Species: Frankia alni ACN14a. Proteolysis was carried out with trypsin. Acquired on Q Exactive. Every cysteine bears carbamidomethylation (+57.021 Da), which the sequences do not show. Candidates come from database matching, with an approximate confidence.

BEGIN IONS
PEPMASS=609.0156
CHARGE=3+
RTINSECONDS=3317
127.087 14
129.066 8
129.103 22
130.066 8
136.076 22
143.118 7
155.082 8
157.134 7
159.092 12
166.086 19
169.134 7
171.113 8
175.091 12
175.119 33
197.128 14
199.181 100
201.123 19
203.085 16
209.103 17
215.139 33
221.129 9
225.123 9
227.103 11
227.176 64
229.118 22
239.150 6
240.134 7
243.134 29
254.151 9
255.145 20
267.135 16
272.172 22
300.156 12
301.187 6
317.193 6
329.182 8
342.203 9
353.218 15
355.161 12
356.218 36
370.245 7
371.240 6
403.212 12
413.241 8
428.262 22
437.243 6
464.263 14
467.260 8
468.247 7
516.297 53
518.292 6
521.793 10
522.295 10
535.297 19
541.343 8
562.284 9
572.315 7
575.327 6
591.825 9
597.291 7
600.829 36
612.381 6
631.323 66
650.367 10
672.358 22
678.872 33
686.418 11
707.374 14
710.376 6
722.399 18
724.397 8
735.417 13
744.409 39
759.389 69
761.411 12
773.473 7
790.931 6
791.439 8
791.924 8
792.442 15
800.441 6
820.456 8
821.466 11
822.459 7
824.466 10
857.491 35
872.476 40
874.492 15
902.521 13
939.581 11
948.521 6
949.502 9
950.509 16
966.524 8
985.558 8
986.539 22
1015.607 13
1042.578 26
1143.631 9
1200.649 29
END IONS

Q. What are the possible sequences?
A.
- LLEIGVGTGLISHAFAAR (prob. 0.99)

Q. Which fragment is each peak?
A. 175.119 [y1] | 199.181 [a2] | 227.176 [b2] | 300.156 [internal EIG] | 317.193 [y3] | 329.182 [internal GTGL] | 356.218 [b3] | 413.241 [internal LEIG] | 464.263 [y4] | 521.793 [y10++] | 522.295 [y10++ M+1] | 535.297 [y5] | 572.315 [y11++] | 591.825 [y12-H2O++] | 600.829 [y12++] | 650.367 [y13++] | 672.358 [y6] | 678.872 [y14++] | 735.417 [y15++] | 759.389 [y7] | 790.931 [y16-H2O++] | 791.439 [y16-H2O++ M+1] | 872.476 [y8] | 985.558 [y9] | 1042.578 [y10] | 1143.631 [y11] | 1200.649 [y12]